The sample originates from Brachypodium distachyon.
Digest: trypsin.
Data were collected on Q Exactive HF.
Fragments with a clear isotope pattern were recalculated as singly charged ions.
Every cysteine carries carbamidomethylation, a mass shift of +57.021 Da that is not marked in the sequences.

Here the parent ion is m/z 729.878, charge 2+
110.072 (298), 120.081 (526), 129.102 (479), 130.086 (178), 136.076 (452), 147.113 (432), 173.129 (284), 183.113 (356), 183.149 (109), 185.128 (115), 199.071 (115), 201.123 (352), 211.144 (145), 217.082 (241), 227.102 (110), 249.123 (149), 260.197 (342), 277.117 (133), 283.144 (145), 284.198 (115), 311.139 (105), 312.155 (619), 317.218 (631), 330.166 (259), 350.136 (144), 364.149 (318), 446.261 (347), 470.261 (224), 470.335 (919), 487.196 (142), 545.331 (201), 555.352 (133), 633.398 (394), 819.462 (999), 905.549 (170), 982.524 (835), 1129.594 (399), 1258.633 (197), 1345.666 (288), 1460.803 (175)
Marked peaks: 120.081 immonium F; 129.102 y1-H2O; 130.086 y1-NH3; 136.076 immonium Y; 147.113 y1; 173.129 a2; 183.113 b2-H2O; 183.149 internal PI-CO; 199.071 internal SE-H2O; 201.123 b2; 211.144 internal PI; 217.082 internal SE; 249.123 internal EF-CO; 260.197 y2; 277.117 internal EF; 283.144 internal FY-CO; 311.139 internal FY; 312.155 b3-H2O; 330.166 b3; 350.136 internal YGE; 364.149 internal SEF; 470.335 y4; 633.398 y5; 819.462 y7; 982.524 y8; 1129.594 y9; 1258.633 y10; 1345.666 y11
Top candidate: ISEFYGEYPILK
Assignment confidence: very high
Also possible: none
Backbone bonds with an ion: 9 of 11
From protein: alpha-amylase (LOC100821502, I1HQX9)
Protein positions: 253-264